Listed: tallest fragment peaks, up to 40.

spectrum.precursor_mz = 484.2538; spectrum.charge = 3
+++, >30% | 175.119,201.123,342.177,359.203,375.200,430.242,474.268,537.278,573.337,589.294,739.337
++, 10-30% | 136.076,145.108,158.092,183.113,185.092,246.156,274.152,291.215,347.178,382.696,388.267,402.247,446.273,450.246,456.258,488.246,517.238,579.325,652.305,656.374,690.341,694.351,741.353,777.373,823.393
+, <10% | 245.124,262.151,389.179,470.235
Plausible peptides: {"[iTRAQ4plex]-ETVVTSTTEPSR": "99%"}
Elemental formula: C57[13C]3H103N16[15N]O24; Monoisotopic mass: 1449.7433 Da; Precursor mass error: -2.6 ppm; Share of listed intensity explained: 68%; Bonds covered: 11 of 11; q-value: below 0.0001; Residues the ladder does not order: none
Peak annotations: y1 175.119, y2 262.151, y3 359.203, y4 488.246, y5 589.294, y6 690.341, y7 777.373, b1 274.152, b2 375.200, b3 474.268, b4 573.337, y1-NH3 158.092, y2-NH3 245.124, y3-NH3 342.177, y4-H2O 470.235, b3-H2O 456.258, b5-H2O 656.374, a1 246.156, a3 446.273, TV-H2O internal 183.113, PS internal 185.092, TV internal 201.123, whole tag 145.108

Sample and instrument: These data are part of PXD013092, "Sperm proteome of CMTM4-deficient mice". Sample source (organism): Mus musculus. Pooled sperm proteins reduced with DTT, alkylated with iodoacetamide, trypsin digested overnight, iTRAQ labelled; analysed on a Q Exactive. Sample conditions: material: sperm; itraq mix: Cmtm4 knockout and wild type. Peptides were generated by digestion with trypsin. The data come from Q Exactive.